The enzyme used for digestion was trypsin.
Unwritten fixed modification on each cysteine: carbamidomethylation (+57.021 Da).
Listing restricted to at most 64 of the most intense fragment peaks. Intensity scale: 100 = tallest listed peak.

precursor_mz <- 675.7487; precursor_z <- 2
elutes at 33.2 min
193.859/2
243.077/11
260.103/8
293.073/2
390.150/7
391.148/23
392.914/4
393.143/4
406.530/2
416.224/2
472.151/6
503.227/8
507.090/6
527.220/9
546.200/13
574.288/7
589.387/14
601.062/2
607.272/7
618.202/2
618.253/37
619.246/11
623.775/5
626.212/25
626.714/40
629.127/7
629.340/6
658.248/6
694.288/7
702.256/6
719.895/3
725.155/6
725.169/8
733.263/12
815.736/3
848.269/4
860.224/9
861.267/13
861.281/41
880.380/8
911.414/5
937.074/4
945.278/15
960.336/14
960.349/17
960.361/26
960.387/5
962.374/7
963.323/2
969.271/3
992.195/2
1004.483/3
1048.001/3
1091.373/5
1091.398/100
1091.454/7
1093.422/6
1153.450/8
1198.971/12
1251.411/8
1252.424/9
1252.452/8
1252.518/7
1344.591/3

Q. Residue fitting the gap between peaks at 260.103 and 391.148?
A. The observed gap, 131.045, agrees with the residue mass of methionine (M), 131.040.

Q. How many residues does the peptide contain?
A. Length: 9 residues.

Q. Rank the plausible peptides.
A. VCMVY[+79.9663]DLY[+79.9663]K (99%)

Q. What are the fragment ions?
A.
503.227: y(3)
618.253: y(4)
861.281: y(5)
960.349: y(6)
1091.398: y(7)
546.200: y(7)^2+
1251.411: y(8)
626.212: y(8)^2+
260.103: b(2)
391.148: b(3)
848.269: b(6)
1252.424: y(8) iso1